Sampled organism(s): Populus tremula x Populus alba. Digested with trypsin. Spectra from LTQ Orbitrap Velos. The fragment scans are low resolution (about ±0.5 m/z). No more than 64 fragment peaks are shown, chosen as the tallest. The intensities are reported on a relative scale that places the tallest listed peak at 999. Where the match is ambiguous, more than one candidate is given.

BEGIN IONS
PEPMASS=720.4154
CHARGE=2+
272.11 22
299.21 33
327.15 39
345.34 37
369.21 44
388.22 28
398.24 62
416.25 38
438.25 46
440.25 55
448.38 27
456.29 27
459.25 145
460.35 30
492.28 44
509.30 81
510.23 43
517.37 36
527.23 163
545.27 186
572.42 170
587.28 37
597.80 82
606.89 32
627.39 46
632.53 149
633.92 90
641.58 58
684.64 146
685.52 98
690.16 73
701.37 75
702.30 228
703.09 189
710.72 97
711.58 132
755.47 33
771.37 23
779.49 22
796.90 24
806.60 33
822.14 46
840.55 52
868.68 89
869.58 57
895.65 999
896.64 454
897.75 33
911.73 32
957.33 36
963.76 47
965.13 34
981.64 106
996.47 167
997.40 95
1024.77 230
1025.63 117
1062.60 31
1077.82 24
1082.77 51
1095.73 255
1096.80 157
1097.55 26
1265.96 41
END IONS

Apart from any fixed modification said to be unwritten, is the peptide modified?
None to report.

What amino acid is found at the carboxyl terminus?
That is arginine (R).

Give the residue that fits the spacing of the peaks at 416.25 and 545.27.
The gap is 129.02, which matches glutamate (E), residue mass 129.04.

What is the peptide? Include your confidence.
  ASSVAEPLLLNAVR 99%

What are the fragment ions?
388.22 a5, 398.24 b5-H2O, 416.25 b5, 448.38 y8^2, 459.25 y4, 460.35 y4 isotope, 517.37 a6, 527.23 b6-H2O, 545.27 b6, 572.42 y5, 597.80 y11^2, 632.53 y12-H2O^2, 641.58 y12^2, 685.52 y6, 711.58 prec-H2O^2, 755.47 b8, 840.55 a9, 868.68 b9, 869.58 b9 isotope, 895.65 y8, 896.64 y8 isotope, 963.76 b10-H2O, 981.64 b10, 1024.77 y9, 1025.63 y9 isotope, 1095.73 y10 or b11

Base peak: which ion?
That's y8 at m/z 895.65, in other words the last 8 residues (PLLLNAVR), charge 1+.

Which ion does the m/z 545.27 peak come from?
The peak at m/z 545.27 is the ion b6, which here means the first 6 residues (ASSVAE), charge 1+.

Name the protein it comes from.
Uroporphyrinogen decarboxylase (POPTR_T071000, B9IPI6, Populus trichocarpa), residues 47 to 60; the same sequence is also encoded elsewhere (other genes: 3).

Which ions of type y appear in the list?
y4, y5, y6, y8, y9, y11 and y12.